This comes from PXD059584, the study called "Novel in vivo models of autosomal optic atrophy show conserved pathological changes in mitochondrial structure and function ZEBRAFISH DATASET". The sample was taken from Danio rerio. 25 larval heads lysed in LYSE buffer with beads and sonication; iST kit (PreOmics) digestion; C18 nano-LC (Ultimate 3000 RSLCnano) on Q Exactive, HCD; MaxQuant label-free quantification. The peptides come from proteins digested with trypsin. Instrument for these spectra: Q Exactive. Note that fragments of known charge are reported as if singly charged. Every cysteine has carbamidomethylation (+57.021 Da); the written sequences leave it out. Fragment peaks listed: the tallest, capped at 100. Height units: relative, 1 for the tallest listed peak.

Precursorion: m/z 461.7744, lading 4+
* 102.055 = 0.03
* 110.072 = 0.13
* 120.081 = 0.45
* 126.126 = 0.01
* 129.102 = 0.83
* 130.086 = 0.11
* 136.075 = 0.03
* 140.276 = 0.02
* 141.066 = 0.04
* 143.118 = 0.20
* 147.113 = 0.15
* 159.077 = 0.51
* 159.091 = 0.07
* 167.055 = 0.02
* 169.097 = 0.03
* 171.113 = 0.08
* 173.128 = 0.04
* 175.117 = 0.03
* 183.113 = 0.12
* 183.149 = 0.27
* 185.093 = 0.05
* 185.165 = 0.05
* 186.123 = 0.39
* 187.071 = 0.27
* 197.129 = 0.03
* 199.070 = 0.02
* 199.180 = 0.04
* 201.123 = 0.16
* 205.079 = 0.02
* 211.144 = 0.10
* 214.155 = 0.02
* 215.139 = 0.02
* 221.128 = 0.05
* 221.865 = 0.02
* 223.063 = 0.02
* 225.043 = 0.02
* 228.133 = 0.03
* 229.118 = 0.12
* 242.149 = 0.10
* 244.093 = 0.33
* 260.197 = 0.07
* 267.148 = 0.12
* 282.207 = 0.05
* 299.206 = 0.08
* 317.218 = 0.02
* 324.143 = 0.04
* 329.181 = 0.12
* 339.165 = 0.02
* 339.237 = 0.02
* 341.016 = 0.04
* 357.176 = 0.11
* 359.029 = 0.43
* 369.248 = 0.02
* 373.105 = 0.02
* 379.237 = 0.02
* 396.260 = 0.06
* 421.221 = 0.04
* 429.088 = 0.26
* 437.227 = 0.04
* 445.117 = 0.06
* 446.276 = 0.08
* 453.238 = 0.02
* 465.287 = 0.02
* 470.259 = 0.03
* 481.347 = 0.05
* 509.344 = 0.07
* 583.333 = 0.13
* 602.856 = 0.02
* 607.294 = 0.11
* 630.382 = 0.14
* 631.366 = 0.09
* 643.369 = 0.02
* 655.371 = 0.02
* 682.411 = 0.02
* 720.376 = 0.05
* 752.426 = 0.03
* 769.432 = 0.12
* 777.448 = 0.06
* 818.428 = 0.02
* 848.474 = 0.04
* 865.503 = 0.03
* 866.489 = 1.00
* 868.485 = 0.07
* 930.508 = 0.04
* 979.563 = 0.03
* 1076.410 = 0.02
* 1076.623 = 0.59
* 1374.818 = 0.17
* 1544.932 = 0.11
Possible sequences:
  IDAGILGKPIPSVHWIK, probability 99%
Modifications: none
Molecular formula: C88H142N22O21
Theoretical neutral mass: 1843.0720 Da
Precursor mass error: -1.9 ppm
Explained intensity: 53%
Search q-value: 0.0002
Protein: Titin isoform X1 (ttn.2, A0AC58GHF7)
Taxon: Danio rerio
Neutral mass: 1843.068 Da
Stretches of unproven order: I1-D2
Fragment matches:
mz,ion
110.072,imm. H
129.102,y1-H2O
130.086,y1-NH3
147.113,y1
159.091,imm. W
201.123,a2
229.118,b2
242.149,internal AGI
244.093,internal DAG
260.197,y2
299.206,internal LGK
329.181,a4
339.165,b4-H2O
339.237,internal KPI
357.176,b4
396.260,internal LGKP
421.221,internal PSVH
437.227,internal HWI
446.276,y3
470.259,b5
583.333,y4
602.856,y10^2
607.294,internal PSVHW
631.366,y11^2
682.411,y5
720.376,internal PSVHWI
769.432,y6
848.474,b9-NH3
865.503,b9
866.489,y7
979.563,y8
1076.623,y9
1374.818,y12
1544.932,y14